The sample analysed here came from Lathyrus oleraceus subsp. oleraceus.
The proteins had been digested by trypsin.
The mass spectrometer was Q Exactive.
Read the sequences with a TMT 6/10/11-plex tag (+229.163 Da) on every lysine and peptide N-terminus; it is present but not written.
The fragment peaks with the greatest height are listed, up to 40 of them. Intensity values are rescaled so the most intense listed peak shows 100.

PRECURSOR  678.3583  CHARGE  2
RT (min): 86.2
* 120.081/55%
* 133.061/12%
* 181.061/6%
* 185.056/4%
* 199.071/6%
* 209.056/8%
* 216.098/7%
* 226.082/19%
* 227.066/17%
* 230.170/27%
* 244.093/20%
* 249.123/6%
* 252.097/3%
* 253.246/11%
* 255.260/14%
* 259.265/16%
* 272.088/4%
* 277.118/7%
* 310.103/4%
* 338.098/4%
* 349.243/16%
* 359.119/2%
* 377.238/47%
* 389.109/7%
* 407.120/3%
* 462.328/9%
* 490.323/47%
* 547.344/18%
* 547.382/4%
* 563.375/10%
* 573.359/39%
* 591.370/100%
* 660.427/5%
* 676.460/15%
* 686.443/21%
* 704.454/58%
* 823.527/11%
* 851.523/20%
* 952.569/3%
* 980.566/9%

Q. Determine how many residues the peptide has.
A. Peptide length = 9 residues.

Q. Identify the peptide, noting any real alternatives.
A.
  FLTLFENEN [0.99]

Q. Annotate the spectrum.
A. y1+ at 133.061, b1+ at 377.238, b2+ at 490.323, b3+ at 591.370, b4+ at 704.454, b5+ at 851.523, b6+ at 980.566, y2-H2O+ at 244.093, y3-NH3+ at 359.119, b3-H2O+ at 573.359, b4-H2O+ at 686.443, a1+ at 349.243, a2+ at 462.328, a3+ at 563.375, a4+ at 676.460, a5+ at 823.527, a6+ at 952.569, internal-FE-CO at 249.123, internal-FE at 277.118, immonium F at 120.081, cleaved tag at 230.170

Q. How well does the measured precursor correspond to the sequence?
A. The deviation from the calculated m/z of 678.3559 is +3.6 ppm.

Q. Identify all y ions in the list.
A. y1.

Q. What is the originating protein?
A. Convicilin (CVCA, P13915, Pisum sativum), residues 162 to 170 (other genes whose proteins hold it: 5).

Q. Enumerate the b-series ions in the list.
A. b1, b2, b3, b4, b5 and b6.